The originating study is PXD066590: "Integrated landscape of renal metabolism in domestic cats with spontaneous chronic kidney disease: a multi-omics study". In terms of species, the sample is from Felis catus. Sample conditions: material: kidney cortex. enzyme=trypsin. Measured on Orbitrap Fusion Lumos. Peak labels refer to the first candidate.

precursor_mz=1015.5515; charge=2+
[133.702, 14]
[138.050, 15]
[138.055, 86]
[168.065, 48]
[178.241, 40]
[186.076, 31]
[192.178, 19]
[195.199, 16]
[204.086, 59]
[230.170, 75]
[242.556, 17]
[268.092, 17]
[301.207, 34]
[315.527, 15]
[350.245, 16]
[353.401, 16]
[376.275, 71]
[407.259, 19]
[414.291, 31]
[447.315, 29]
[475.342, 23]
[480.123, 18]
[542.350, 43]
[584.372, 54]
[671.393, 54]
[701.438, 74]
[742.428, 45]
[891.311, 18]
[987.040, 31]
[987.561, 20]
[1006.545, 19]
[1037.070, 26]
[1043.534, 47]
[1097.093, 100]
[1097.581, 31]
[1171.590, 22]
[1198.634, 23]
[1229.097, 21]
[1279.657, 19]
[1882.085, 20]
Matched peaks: 376.275 = y1, 475.342 = y2, 701.438 = y4, 987.561 = y7, 301.207 = b1, 414.291 = b2, 542.350 = b3, 671.393 = b4, 742.428 = b5, 1043.534 = b7, 1171.590 = b8, 1006.545 = precursor-H2O^2+, 230.170 = cleaved tag
Peptide: [+229.1629]-AIQEAWDQASPEVK[+229.1629] - confident
Chemical formula: C85[13C]8H146N20[15N]2O28
Calculated mass: 2029.0886 Da
Precursor error: -0.1 ppm
Bonds covered: 10 of 13
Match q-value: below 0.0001
Protein: Retinol dehydrogenase 16 (RDH16, A0ABI7Y505)
Observed mass: 2029.088 Da